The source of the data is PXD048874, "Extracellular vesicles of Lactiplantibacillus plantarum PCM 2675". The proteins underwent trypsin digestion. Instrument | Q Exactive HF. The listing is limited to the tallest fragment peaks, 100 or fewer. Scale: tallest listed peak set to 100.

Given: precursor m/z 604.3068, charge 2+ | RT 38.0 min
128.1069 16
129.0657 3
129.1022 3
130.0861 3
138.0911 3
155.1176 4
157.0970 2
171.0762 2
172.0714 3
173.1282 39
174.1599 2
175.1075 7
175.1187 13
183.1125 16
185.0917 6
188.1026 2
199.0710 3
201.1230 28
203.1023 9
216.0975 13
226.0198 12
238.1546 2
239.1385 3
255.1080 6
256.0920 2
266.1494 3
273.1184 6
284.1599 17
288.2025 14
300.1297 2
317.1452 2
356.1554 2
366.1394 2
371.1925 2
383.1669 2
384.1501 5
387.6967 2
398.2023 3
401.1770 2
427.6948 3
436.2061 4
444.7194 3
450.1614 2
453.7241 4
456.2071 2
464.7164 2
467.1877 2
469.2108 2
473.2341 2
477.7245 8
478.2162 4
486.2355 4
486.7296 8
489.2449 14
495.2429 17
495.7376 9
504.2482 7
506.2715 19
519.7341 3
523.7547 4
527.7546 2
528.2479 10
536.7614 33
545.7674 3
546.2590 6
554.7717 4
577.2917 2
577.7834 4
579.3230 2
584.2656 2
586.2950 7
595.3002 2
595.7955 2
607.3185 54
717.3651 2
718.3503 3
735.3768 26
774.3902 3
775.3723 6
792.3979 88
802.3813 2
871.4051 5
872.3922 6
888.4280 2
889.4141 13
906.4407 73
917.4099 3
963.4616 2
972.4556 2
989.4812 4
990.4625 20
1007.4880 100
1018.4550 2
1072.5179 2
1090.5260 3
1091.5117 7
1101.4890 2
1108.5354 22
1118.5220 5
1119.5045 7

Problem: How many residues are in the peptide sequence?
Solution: 10 residues long.

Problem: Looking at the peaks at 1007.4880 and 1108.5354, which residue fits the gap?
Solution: The separation is 101.0474, consistent with threonine (T) at residue mass 101.0477.

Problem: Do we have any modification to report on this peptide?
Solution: Yes, specifically dioxidation on W8.

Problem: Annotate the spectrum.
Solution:
  172.0714 NG internal
  173.1282 a2
  175.1075 TT-CO internal
  175.1187 y1
  183.1125 b2-H2O
  185.0917 TT-H2O internal
  188.1026 TN-CO internal
  201.1230 b2
  203.1023 TT internal
  216.0975 TN internal
  255.1080 TNG-H2O internal
  273.1184 TNG internal
  284.1599 b3-H2O
  288.2025 y2
  300.1297 NGQ internal
  317.1452 TTN internal
  387.6967 y6-H2O(2+)
  398.2023 b4-H2O
  401.1770 TNGQ internal
  444.7194 y7-H2O(2+)
  453.7241 y7(2+)
  456.2071 b5-NH3
  473.2341 b5
  489.2449 y3-NH3
  495.2429 y8-H2O(2+)
  495.7376 y8-NH3(2+)
  504.2482 y8(2+)
  506.2715 y3
  545.7674 y9-H2O(2+)
  546.2590 y9-NH3(2+)
  554.7717 y9(2+)
  584.2656 b6-NH3
  595.3002 parent-H2O(2+)
  595.7955 parent-NH3(2+)
  607.3185 y4
  717.3651 y5-H2O
  718.3503 y5-NH3
  735.3768 y5
  774.3902 y6-H2O
  775.3723 y6-NH3
  792.3979 y6
  888.4280 y7-H2O
  889.4141 y7-NH3
  906.4407 y7
  989.4812 y8-H2O
  990.4625 y8-NH3
  1007.4880 y8
  1090.5260 y9-H2O
  1091.5117 y9-NH3
  1108.5354 y9

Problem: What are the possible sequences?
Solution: VTTNGQTW[Dioxidation]LR
ID confidence: fairly confident